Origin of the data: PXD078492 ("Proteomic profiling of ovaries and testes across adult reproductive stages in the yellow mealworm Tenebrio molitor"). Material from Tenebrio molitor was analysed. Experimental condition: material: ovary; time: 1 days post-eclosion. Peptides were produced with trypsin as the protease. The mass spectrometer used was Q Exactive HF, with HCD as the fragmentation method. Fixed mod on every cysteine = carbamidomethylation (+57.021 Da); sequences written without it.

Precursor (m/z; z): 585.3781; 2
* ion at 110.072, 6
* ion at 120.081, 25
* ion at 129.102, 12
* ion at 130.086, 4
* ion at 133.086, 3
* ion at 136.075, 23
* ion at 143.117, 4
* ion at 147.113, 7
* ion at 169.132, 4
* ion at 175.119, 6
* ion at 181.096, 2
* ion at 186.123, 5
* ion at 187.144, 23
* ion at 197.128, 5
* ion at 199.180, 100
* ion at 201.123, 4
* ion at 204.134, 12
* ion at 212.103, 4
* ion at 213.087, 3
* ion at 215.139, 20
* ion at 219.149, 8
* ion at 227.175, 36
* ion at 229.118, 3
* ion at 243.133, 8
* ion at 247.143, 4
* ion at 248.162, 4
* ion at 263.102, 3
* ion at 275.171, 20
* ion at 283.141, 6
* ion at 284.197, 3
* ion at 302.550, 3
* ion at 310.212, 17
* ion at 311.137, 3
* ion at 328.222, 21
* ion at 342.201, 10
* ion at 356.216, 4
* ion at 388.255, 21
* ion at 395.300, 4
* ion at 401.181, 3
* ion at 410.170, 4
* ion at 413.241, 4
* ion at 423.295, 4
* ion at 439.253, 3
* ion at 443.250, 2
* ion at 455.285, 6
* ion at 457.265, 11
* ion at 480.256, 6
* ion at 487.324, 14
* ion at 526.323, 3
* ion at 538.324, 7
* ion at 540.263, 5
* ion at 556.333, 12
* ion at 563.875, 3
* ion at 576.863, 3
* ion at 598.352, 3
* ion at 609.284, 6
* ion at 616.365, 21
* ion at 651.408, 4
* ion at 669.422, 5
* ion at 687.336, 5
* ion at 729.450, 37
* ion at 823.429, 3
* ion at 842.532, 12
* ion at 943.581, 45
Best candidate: LITLIEVLAGK (confidence 99%)
Calculated mass: 1168.7431 Da
Error: -1.3 ppm
Share of listed intensity explained: 73%
Bond coverage: 9 of 10
Measured neutral mass: 1168.742 Da
Matched peaks:
* ion at 110.072, 6 "unknown"
* ion at 120.081, 25 "unknown"
* ion at 129.102, 12 "y1-H2O"
* ion at 130.086, 4 "y1-NH3"
* ion at 133.086, 3 "unknown"
* ion at 136.075, 23 "unknown"
* ion at 143.117, 4 "unknown"
* ion at 147.113, 7 "y1"
* ion at 169.132, 4 "unknown"
* ion at 175.119, 6 "unknown"
* ion at 181.096, 2 "unknown"
* ion at 186.123, 5 "y2-H2O"
* ion at 187.144, 23 "int(IT-CO)"
* ion at 197.128, 5 "int(IT-H2O)"
* ion at 199.180, 100 "a2"
* ion at 201.123, 4 "int(EV-CO)"
* ion at 204.134, 12 "y2"
* ion at 212.103, 4 "unknown"
* ion at 213.087, 3 "unknown"
* ion at 215.139, 20 "int(IT)"
* ion at 219.149, 8 "unknown"
* ion at 227.175, 36 "b2"
* ion at 229.118, 3 "int(EV)"
* ion at 243.133, 8 "int(IE)"
* ion at 247.143, 4 "unknown"
* ion at 248.162, 4 "unknown"
* ion at 263.102, 3 "unknown"
* ion at 275.171, 20 "y3"
* ion at 283.141, 6 "unknown"
* ion at 284.197, 3 "int(VLA)"
* ion at 302.550, 3 "unknown"
* ion at 310.212, 17 "b3-H2O"
* ion at 311.137, 3 "unknown"
* ion at 328.222, 21 "b3"
* ion at 342.201, 10 "int(IEV)"
* ion at 356.216, 4 "int(LIE)"
* ion at 388.255, 21 "y4"
* ion at 395.300, 4 "unknown"
* ion at 401.181, 3 "unknown"
* ion at 410.170, 4 "unknown"
* ion at 413.241, 4 "int(EVLA)"
* ion at 423.295, 4 "b4-H2O"
* ion at 439.253, 3 "unknown"
* ion at 443.250, 2 "unknown"
* ion at 455.285, 6 "int(LIEV)"
* ion at 457.265, 11 "int(TLIE)"
* ion at 480.256, 6 "unknown"
* ion at 487.324, 14 "y5"
* ion at 526.323, 3 "unknown"
* ion at 538.324, 7 "unknown"
* ion at 540.263, 5 "unknown"
* ion at 556.333, 12 "unknown"
* ion at 563.875, 3 "unknown"
* ion at 576.863, 3 "precursor-NH3^2"
* ion at 598.352, 3 "y6-H2O"
* ion at 609.284, 6 "unknown"
* ion at 616.365, 21 "y6"
* ion at 651.408, 4 "unknown"
* ion at 669.422, 5 "unknown"
* ion at 687.336, 5 "unknown"
* ion at 729.450, 37 "y7"
* ion at 823.429, 3 "unknown"
* ion at 842.532, 12 "y8"
* ion at 943.581, 45 "y9"